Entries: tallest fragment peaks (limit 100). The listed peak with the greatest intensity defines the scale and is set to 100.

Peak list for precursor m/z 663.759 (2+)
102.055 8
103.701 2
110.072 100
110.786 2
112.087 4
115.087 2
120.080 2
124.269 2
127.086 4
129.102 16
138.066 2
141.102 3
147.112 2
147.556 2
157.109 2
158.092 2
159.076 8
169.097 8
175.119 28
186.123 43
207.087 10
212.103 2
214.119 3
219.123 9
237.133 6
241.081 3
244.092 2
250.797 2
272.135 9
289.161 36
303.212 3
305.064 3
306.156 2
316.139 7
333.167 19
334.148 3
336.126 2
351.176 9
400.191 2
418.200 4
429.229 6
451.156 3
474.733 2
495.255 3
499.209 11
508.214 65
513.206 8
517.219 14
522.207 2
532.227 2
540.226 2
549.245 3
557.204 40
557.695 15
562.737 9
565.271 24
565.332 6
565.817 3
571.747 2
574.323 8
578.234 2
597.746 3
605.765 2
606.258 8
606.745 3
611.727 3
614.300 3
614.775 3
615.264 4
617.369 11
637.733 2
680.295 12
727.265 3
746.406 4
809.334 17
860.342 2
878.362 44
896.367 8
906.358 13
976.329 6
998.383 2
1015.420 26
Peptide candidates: {"NVHS(+79.97)EDFENR": "99%"}
Mods: phosphorylation on S4 | Monoisotopic mass: 1325.5038 Da | Bonds covered: 9 of 9 | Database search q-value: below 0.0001 | From protein: Activity-dependent neuroprotector homeobox protein (ADNP, Q9H2P0) | Protein's organism: Homo sapiens | Neutral mass: 1325.503 Da
Fragment matches:
  175.119 y1
  289.161 y2
  418.200 y3
  565.271 y4
  680.295 y5
  809.334 y6
  976.329 y7
  557.204 y8++
  606.745 y9++
  214.119 b2
  351.176 b3
  157.109 y1-H2O
  158.092 y1-NH3
  272.135 y2-NH3
  400.191 y3-H2O
  878.362 y7-H3PO4
  1015.420 y8-H3PO4
  508.214 y8-H3PO4++
  333.167 b3-H2O
  334.148 b3-NH3
  549.245 b5-H3PO4
  186.123 a2
  614.775 parent-H3PO4++
  237.133 int(VH)
  244.092 int(EN)
  305.064 int(HS(+79.97))
  102.055 E immonium
  110.072 H immonium
  112.087 R-NH3 immonium
  120.080 F immonium

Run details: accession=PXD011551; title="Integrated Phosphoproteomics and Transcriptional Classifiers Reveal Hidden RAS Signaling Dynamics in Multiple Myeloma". Organism(s): Homo sapiens. Experimental condition: health: multiple myeloma; strain: AMO-1; extract: phosphopeptide enrichment (Fe3+-IMAC). Cleaved with trypsin. MS/MS on Q Exactive Plus, fragmentation by HCD.